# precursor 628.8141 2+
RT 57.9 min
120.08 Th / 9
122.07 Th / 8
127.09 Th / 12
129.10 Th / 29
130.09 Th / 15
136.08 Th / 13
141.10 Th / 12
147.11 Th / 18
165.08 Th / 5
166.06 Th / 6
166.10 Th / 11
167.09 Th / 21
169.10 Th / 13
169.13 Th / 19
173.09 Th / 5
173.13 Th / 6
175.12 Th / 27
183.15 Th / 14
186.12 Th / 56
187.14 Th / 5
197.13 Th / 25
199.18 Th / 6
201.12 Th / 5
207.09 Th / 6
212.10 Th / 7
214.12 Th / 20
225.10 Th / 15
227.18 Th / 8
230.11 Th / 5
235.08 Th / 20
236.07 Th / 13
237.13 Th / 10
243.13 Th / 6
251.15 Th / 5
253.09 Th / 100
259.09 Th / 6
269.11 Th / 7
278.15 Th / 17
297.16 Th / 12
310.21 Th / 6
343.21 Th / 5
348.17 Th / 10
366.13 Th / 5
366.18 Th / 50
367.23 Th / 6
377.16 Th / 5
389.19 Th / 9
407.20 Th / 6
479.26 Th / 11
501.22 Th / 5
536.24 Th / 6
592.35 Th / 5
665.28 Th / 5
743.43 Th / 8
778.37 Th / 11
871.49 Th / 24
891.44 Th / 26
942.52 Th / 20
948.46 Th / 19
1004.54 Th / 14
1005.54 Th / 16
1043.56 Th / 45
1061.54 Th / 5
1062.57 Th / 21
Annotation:
y1 +K: 147.11
y2 +M: 278.15
y3 +E: 407.20
y4 +E: 536.24
y5 +E: 665.28
y6 +L: 778.37
y7 +L: 891.44
y8 +L: 1004.54
b2 +DH: 253.09
b3 +L: 366.18
b4 +L: 479.26
b5 +L: 592.35
y1-18: 129.10
y1-17: 130.09
y3-18: 389.19
b2-18: 235.08
b3-18: 348.17
a2: 225.10
LEEE internal: 501.22
y8 isotope: 1005.54
Plausible peptides:
1) DHLLLEEEMK - 0.99
Theoretical neutral mass: 1255.6118 Da; Precursor mass error: +1.4 ppm; Intensity explained: 41%; Neutral mass: 1255.614 Da; Order not shown by the fragments: D1-H2

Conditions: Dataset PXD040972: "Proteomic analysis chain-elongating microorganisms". A chain-elongating enrichment culture dominated by Clostridium kluyveri was grown in batch bioreactors with ethanol as the only substrate (or with added acetate or butyrate) to test whether the catabolic stoichiometry shifts, for example to direct ethanol-to-hexanoate conversion. Whole-cell shotgun proteomics compared biomass from the inoculum with samples taken at the start of later metabolic phases of the ethanol-only batch, each injected in technical replicate. Conditions of this sample: organism: Clostridium kluyveri-dominated enrichment culture; material: cell pellet; medium: mineral medium. Proteins were proteolysed with trypsin. The measurements used Q Exactive as the mass spectrometer and HCD for fragmentation.